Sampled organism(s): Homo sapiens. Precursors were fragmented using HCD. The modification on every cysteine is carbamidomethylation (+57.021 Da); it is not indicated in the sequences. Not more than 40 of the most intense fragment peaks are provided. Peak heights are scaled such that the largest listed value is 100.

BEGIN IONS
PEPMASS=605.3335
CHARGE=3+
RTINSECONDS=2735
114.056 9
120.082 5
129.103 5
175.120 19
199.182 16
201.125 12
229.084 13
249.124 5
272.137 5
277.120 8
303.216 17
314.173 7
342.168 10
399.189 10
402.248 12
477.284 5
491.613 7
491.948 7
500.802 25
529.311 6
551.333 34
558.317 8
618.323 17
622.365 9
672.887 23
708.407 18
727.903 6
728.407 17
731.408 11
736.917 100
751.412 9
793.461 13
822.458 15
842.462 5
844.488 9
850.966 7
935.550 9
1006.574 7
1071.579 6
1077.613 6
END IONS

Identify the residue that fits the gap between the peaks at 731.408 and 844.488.
The gap comes to 113.080. The residue that fits is leucine or isoleucine (L/I), residue mass 113.084.

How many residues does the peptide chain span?
Number of residues: 16.

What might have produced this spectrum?
1) [Acetyl]-ADLGATKDRIISEINR (very strong)

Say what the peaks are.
[(736.917, "y13(2+)"), (500.802, "y8(2+)"), (672.887, "y11(2+)"), (175.120, "y1"), (708.407, "y12(2+)"), (618.323, "y5"), (728.407, "y13-NH3(2+)"), (793.461, "y14(2+)"), (229.084, "b2"), (402.248, "y3"), (201.125, "internal-IS"), (731.408, "y6"), (399.189, "b4"), (342.168, "b3"), (844.488, "y7"), (114.056, "b1"), (622.365, "y10(2+)"), (558.317, "y9(2+)"), (850.966, "y15(2+)"), (314.173, "a3"), (491.948, "y13(3+) iso1"), (491.613, "y13(3+)"), (529.311, "y14(3+)"), (842.462, "y15-NH3(2+)"), (272.137, "y2-NH3")]